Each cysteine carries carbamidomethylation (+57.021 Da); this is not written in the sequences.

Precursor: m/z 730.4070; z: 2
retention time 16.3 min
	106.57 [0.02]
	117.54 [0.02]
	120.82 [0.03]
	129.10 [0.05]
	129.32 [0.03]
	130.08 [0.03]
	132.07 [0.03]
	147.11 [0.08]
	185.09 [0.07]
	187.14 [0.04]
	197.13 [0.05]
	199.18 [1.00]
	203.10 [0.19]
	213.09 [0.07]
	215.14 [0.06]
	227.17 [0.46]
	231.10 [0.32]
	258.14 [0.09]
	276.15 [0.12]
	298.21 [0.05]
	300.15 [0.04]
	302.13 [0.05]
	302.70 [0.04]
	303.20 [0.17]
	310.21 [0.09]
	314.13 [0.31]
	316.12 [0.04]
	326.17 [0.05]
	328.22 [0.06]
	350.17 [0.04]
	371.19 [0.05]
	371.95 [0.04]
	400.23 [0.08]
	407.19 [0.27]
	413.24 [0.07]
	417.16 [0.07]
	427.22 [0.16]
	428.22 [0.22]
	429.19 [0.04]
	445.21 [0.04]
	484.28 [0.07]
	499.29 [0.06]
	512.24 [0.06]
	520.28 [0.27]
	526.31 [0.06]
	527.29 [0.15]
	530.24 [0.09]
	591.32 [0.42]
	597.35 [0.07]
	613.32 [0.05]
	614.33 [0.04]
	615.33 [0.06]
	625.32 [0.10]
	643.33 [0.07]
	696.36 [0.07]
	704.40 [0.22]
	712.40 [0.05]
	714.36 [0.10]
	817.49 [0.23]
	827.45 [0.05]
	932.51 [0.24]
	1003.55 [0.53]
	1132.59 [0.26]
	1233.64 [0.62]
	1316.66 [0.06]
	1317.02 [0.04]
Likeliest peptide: LLTEADLIALMEK
Reliability: 0.99
Modified residues: none
Calculated mass: 1458.8004 Da
Intensity explained: 72%
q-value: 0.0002
Precursor neutral mass: 1458.799 Da
Stretches of unproven order: none
Peak assignments: 199.18: a_2; 1233.64: y_11; 1003.55: y_9; 227.17: b_2; 591.32: y_5; 231.10: internal TE; 407.19: y_3; 520.28: y_4; 1132.59: y_10; 932.51: y_8; 817.49: y_7; 704.40: y_6; 203.10: internal TE-28; 276.15: y_2; 625.32: b_6-18; 258.14: y_2-18; 310.21: b_3-18; 147.11: y_1; 413.24: internal ADLI; 643.33: b_6; 417.16: internal TEAD; 213.09: internal TE-18; 328.22: b_3; 215.14: internal LT; 129.10: y_1-18; 302.13: internal TEA; 197.13: internal LT-18; 298.21: internal LIA; 300.15: internal ADL; 429.19: internal EADL; 187.14: internal LT-28; 316.12: internal EAD; 130.08: y_1-17

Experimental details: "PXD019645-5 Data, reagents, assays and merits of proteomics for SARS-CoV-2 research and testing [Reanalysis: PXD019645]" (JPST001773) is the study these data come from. Deep-scale proteomes of cell line models used in SARS-CoV-2 research (Calu-3, Caco-2, ACE2-transfected A549, Vero E6) and proteome changes upon viral infection of Vero E6 cells, reanalysed here. Digestion was done with trypsin. Recorded on Orbitrap Fusion Lumos.